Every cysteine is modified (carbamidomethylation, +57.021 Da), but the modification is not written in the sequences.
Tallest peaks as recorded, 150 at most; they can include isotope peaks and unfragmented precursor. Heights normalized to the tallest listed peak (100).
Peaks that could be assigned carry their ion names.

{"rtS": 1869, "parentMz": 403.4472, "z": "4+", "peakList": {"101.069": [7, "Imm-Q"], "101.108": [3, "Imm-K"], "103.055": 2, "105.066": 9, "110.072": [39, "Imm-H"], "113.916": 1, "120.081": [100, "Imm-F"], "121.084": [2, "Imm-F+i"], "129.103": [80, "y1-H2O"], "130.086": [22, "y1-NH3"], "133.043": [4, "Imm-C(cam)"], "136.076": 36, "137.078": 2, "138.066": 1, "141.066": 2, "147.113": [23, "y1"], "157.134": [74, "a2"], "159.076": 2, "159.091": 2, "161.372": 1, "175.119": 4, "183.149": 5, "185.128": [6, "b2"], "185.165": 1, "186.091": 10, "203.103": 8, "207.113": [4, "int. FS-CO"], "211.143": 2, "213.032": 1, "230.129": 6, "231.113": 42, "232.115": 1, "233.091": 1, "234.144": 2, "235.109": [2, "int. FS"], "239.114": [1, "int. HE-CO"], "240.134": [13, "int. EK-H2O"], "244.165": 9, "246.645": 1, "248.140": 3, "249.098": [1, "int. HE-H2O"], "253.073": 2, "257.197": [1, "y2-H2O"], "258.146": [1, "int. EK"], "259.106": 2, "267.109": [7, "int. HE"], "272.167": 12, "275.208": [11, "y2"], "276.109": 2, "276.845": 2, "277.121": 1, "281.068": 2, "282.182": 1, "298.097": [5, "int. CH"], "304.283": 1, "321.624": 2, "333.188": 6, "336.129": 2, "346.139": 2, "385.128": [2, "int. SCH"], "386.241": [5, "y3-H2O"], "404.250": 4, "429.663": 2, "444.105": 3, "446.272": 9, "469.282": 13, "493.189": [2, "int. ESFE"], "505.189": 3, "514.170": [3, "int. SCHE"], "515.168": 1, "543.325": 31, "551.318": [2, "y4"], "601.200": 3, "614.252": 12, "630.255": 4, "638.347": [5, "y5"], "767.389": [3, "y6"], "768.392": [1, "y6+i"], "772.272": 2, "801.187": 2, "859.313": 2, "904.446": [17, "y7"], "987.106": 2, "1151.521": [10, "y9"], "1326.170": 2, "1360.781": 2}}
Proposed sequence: AIQFSCHESFEKK
Confidence in the match: 99%
Modified residues: only the fixed ones; Precursor error: +2.4 ppm; Explained intensity: 61%; Bond coverage: 8 of 12; Protein match: ATP-grasp domain-containing protein (TPHV1_10085, A0A0B7GSD6); Measured neutral mass: 1609.760 Da; Residues whose order the peaks leave open: A1-I2, Q3-F4, S5-C6, F10-E11

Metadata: Experimental condition: material: cell pellet. Cleavage enzyme: trypsin. Instrument used: Q Exactive.